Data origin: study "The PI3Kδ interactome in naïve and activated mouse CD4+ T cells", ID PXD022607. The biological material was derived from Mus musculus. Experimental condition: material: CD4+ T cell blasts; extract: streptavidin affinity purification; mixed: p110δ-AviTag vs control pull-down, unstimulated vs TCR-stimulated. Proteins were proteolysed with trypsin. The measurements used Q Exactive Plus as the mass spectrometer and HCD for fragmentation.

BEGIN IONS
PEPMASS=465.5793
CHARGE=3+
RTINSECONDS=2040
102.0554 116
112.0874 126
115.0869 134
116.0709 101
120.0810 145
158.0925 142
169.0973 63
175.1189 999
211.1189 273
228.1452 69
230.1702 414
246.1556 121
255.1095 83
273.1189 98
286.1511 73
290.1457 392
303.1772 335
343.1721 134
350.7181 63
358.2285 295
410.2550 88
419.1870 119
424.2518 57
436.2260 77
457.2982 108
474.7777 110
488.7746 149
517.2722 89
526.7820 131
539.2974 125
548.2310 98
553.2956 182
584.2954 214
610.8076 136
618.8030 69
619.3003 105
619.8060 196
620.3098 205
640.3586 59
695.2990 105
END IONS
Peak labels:
m/z 175.1189: y1
m/z 290.1457: y2
m/z 419.1870: y3
m/z 548.2310: y4
m/z 695.2990: y5
m/z 526.7820: y6 2+
m/z 584.2954: y7 2+
m/z 228.1452: b2
m/z 343.1721: b3
m/z 350.7181: b4 2+
m/z 424.2518: b5 2+
m/z 488.7746: b6 2+
m/z 553.2956: b7 2+
m/z 610.8076: b8 2+
m/z 158.0925: y1-NH3
m/z 273.1189: y2-NH3
m/z 211.1189: b2-NH3
m/z 102.0554: E immonium
m/z 112.0874: R-NH3 immonium
m/z 120.0810: F immonium
m/z 230.1702: cleaved tag
Candidate: ARDK(tmt)FEEDR
Posterior probability: 99%
PTMs: a TMT 6/10/11-plex tag on K4 | Formula: C56[13C]4H96N17[15N]O20 | Precursor mass error: +0.6 ppm | Intensity explained: 63% | Backbone bonds with an ion: 7 of 8 | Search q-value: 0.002 | Protein: Acetyl-CoA carboxylase 1 (Acaca, Q5SWU9) | Protein positions: 1359-1367